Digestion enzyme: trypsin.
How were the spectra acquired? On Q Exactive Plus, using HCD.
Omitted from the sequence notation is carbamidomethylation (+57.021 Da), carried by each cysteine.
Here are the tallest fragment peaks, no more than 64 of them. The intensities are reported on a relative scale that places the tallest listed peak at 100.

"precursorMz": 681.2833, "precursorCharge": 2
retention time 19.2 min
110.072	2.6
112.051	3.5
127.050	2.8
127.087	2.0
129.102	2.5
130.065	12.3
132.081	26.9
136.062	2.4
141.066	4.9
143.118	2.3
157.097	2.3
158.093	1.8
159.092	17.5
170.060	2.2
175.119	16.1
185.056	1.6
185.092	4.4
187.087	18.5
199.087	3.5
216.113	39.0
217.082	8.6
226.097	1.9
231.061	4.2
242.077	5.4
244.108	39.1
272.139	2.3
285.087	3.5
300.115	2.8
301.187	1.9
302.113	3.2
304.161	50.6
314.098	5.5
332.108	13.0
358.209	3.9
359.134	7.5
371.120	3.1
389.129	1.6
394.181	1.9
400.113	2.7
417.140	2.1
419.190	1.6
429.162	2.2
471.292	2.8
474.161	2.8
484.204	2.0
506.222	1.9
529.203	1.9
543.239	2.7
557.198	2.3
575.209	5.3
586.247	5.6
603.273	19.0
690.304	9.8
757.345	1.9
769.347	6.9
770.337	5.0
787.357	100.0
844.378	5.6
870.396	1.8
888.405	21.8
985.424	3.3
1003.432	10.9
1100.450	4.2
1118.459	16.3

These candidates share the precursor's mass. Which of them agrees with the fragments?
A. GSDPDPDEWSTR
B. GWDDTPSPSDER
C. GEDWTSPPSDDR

Choose B, GWDDTPSPSDER.

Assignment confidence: firm, 99%
Peak annotations:
157.097: int PS-CO
158.093: y(1)-NH3
159.092: imm. W
175.119: y(1)
185.092: int PS
216.113: a(2)
217.082: int DT
226.097: b(2)-H2O
231.061: int DD
244.108: b(2)
302.113: int WD
304.161: y(2)
314.098: int DDT-H2O
332.108: int DDT
359.134: b(3)
394.181: y(7)^2
417.140: int WDD
419.190: y(3)
429.162: int DDTP
474.161: b(4)
484.204: int PSPSD
506.222: y(4)
557.198: b(5)-H2O
575.209: b(5)
586.247: y(5)-NH3
603.273: y(5)
690.304: y(6)
769.347: y(7)-H2O
770.337: y(7)-NH3
787.357: y(7)
870.396: y(8)-H2O
888.405: y(8)
985.424: y(9)-H2O
1003.432: y(9)
1100.450: y(10)-H2O
1118.459: y(10)